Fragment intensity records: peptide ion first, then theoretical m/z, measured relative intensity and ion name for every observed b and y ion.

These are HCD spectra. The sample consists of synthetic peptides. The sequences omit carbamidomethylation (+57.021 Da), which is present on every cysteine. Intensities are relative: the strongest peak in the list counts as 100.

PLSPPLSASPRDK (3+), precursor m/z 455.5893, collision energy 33
147.113   33 = y1
211.144   43 = b2
258.150   10 = y4²⁺
298.176   19 = b3
301.666   13 = y5²⁺
337.185   8 = y6²⁺
380.701   10 = y7²⁺
395.229   41 = b4
418.241   4 = y3
485.769   20 = y9²⁺
492.282   13 = b5
515.294   36 = y4
534.296   100 = y10²⁺
577.812   38 = y11²⁺
602.326   42 = y5
634.354   8 = y12²⁺
673.363   34 = y6
692.398   6 = b7
760.395   51 = y7
873.479   8 = y8
970.532   20 = y9

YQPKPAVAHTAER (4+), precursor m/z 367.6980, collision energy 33
175.119   42 = y1
292.129   10 = b2
304.162   10 = y2
307.156   19 = y5²⁺
342.675   13 = y6²⁺
375.199   25 = y3
392.209   10 = y7²⁺
392.721   5 = b7²⁺
427.728   12 = y8²⁺
476.246   100 = y4
476.254   100 = y9²⁺
540.301   4 = y10²⁺
613.305   40 = y5
684.342   51 = y6
783.411   25 = y7
854.448   23 = y8
951.501   5 = y9

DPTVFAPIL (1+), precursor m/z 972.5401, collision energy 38
213.087   20 = b2
245.186   16 = y2
314.135   100 = b3
342.239   26 = y3
413.203   16 = b4
560.271   16 = b5

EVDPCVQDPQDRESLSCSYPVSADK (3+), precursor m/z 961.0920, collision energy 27
229.118   7 = b2
262.140   3 = y2
333.177   5 = y3
344.145   8 = b3
420.209   15 = y4
601.229   10 = b5
616.330   26 = y6
700.297   10 = b6
779.393   7 = y7
799.878   7 = y14²⁺
828.352   5 = b14²⁺
828.356   5 = b7
857.391   4 = y15²⁺
866.425   10 = y8
921.420   5 = y16²⁺
943.383   9 = b8
969.947   100 = y17²⁺
1026.456   6 = y9
1027.460   47 = y18²⁺
1091.490   55 = y19²⁺
1113.488   13 = y10
1141.024   29 = y20²⁺
1221.039   16 = y21²⁺
1269.565   60 = y22²⁺
1327.079   17 = y23²⁺

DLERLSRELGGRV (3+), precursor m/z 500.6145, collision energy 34
118.086   37 = y1
194.619   2 = y4²⁺
229.118   56 = b2
251.161   6 = y5²⁺
257.635   3 = b4²⁺
274.187   2 = y2
314.177   3 = b5²⁺
331.209   9 = y3
358.161   8 = b3
388.230   100 = y4
393.733   13 = y7²⁺
435.743   71 = b7²⁺
437.249   41 = y8²⁺
493.791   72 = y9²⁺
514.262   21 = b4
556.807   13 = b9²⁺
571.841   3 = y10²⁺
585.317   8 = b10²⁺
613.828   26 = b11²⁺
627.346   9 = b5
630.357   35 = y6
636.363   2 = y11²⁺
691.879   5 = b12²⁺
714.378   6 = b6

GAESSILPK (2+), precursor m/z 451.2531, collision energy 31
129.066   38 = b2
147.113   10 = y1
244.166   100 = y2
258.108   5 = b3
279.186   1 = y5²⁺
322.703   1 = y6²⁺
345.140   1 = b4
357.250   28 = y3
432.173   1 = b5
470.334   4 = y4
557.366   12 = y5
644.398   37 = y6
773.440   27 = y7